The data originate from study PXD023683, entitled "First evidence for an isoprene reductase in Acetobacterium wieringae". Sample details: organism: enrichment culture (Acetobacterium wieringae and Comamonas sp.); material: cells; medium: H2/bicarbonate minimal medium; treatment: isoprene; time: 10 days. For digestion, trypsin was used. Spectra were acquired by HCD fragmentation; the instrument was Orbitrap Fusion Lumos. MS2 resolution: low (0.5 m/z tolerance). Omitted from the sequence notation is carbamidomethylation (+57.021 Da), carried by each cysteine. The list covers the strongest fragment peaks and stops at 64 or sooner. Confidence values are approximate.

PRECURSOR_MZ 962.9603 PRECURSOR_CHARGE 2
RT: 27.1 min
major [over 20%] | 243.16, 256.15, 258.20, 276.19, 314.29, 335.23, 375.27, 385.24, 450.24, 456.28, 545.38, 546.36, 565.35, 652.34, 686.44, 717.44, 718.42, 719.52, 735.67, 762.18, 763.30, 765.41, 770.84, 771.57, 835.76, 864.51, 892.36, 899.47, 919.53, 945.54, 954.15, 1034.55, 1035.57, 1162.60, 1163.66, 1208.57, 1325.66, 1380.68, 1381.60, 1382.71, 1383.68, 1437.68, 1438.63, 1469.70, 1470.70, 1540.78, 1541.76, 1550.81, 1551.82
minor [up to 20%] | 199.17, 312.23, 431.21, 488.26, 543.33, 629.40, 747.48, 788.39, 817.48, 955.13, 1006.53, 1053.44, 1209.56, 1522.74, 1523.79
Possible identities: {"AALEASGYKDSDGDGIVEK": "99%"}
Backbone bonds with an ion: 13 of 18 | Order taken from the database: A1-L3, S11-D12, G13-D14, E18-K19
Fragment matches: y3+ at 375.27, y5+ at 545.38, y2+ at 276.19, y13+ at 1382.71, y7+ at 717.44, y11+ at 1162.60, y10+ at 1034.55, y14+ at 1469.70, y16++ at 835.76, b4+ at 385.24, y9+ at 919.53, y14+ iso1 at 1470.70, y13+ iso1 at 1383.68, parent-H2O++ at 954.15, b3+ at 256.15, y15+ iso1 at 1541.76, b15+ at 1437.68, b15+ iso1 at 1438.63, y14++ at 735.67, b14+ at 1380.68, y15+ at 1540.78, y11+ iso1 at 1163.66, y15++ at 770.84, b14+ iso1 at 1381.60, b12+ at 1208.57, b16+ at 1550.81, y10+ iso1 at 1035.57, y12+ at 1325.66, b16+ iso1 at 1551.82, b5+ at 456.28, y5+ iso1 at 546.36, b10+ at 1006.53, y15-H2O+ or a16+ at 1522.74, y4+ at 488.26, b6+ at 543.33, b12+ iso1 at 1209.56